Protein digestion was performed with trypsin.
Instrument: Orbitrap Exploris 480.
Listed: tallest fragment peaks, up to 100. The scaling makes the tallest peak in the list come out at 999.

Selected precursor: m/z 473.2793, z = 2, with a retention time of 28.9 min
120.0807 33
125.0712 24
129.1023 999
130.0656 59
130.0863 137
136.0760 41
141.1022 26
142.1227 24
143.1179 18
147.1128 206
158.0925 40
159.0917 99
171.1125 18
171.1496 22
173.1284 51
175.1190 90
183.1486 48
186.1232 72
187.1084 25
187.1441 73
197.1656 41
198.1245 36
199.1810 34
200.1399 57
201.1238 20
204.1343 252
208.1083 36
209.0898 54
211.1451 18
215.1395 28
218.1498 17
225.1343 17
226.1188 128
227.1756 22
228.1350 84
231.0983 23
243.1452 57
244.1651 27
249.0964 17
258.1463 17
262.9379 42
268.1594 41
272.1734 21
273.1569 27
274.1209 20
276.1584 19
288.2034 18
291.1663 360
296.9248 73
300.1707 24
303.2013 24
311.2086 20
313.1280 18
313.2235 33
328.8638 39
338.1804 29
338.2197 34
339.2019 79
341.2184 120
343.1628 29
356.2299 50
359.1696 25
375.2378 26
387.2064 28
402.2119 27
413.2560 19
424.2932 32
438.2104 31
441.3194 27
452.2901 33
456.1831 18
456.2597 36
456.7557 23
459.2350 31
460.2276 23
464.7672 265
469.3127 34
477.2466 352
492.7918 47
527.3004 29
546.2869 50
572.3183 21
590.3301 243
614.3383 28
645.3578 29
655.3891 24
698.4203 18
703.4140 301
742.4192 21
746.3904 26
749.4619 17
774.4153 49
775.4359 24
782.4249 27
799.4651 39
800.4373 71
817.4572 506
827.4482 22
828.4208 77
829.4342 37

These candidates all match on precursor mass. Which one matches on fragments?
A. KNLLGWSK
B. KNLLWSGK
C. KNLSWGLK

KNLLWSGK, choice B.

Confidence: confident, 99%
Annotation: y1-H2O+ at 129.10 | y1-NH3+ at 130.09 | y1+ at 147.11 | imm(W) at 159.09 | y2-H2O+ at 186.12 | y2-NH3+ at 187.11 | LL-CO internal at 199.18 | NL-CO internal at 200.14 | y2+ at 204.13 | b2-H2O+ at 225.13 | b2-NH3+ at 226.12 | LL internal at 227.18 | NL internal at 228.14 | b2+ at 243.15 | LW-CO internal at 272.17 | y3-H2O+ at 273.16 | WS internal at 274.12 | y3+ at 291.17 | LW internal at 300.17 | b3-H2O+ at 338.22 | b3-NH3+ at 339.20 | NLL internal at 341.22 | b3+ at 356.23 | LLW internal at 413.26 | a4+ at 441.32 | b4-NH3+ at 452.29 | y4-H2O+ at 459.24 | p-NH3++ at 464.77 | b4+ at 469.31 | y4+ at 477.25 | NLLW internal at 527.30 | y5-H2O+ at 572.32 | y5+ at 590.33 | b5+ at 655.39 | y6+ at 703.41 | b6+ at 742.42 | b7-NH3+ at 782.42 | y7-NH3+ at 800.44 | y7+ at 817.46